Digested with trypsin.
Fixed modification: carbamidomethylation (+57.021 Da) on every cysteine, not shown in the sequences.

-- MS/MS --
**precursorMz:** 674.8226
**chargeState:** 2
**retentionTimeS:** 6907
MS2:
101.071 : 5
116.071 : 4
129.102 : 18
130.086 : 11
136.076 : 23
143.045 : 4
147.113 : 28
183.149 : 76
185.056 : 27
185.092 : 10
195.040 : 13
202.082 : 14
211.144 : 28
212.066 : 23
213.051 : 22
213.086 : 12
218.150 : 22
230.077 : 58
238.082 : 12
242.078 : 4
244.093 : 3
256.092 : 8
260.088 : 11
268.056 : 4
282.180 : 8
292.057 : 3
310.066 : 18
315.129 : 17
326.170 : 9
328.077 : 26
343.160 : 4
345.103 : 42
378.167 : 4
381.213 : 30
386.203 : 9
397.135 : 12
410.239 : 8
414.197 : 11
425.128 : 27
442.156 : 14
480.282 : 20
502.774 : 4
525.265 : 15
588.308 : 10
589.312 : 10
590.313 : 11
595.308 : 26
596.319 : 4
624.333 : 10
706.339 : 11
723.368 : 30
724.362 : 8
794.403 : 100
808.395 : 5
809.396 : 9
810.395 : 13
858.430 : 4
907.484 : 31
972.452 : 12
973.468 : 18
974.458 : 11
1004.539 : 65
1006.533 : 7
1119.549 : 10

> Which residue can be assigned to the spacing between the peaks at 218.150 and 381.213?
Spacing 163.063 -> tyrosine (Y), residue mass 163.063.

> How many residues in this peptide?
Residues: 12.

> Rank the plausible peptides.
DNDPIAQDVYAK
How sure: firm, 99%

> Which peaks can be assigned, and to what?
| m/z | ion |
|---|---|
| 147.113 | y1 |
| 218.150 | y2 |
| 381.213 | y3 |
| 480.282 | y4 |
| 595.308 | y5 |
| 723.368 | y6 |
| 794.403 | y7 |
| 907.484 | y8 |
| 1004.539 | y9 |
| 502.774 | y9(2+) |
| 230.077 | b2 |
| 345.103 | b3 |
| 442.156 | b4 |
| 129.102 | y1-H2O |
| 130.086 | y1-NH3 |
| 706.339 | y6-NH3 |
| 212.066 | b2-H2O |
| 213.051 | b2-NH3 |
| 328.077 | b3-NH3 |
| 425.128 | b4-NH3 |
| 202.082 | a2 |
| 183.149 | internal-PI-CO |
| 185.092 | internal-DP-CO |
| 211.144 | internal-PI |
| 213.086 | internal-DP |
| 244.093 | internal-QD |
| 282.180 | internal-PIA |
| 315.129 | internal-AQD |
| 326.170 | internal-DPI |
| 343.160 | internal-QDV |
| 378.167 | internal-DVY |
| 410.239 | internal-PIAQ |
| 414.197 | internal-AQDV |
| 525.265 | internal-PIAQD |
| 624.333 | internal-PIAQDV |
| 101.071 | imm Q |
| 136.076 | imm Y |

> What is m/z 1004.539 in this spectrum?
The ion at m/z 1004.539 is y9, corresponding to the last 9 residues (PIAQDVYAK), charge 1+.

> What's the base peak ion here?
For m/z 794.403, the assignment is y7: the last 7 residues (AQDVYAK), charge 1+.

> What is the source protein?
Bifunctional DNA-directed RNA polymerase subunit beta-beta' (rpoBC, O25806, Helicobacter pylori), residues 2449 to 2460.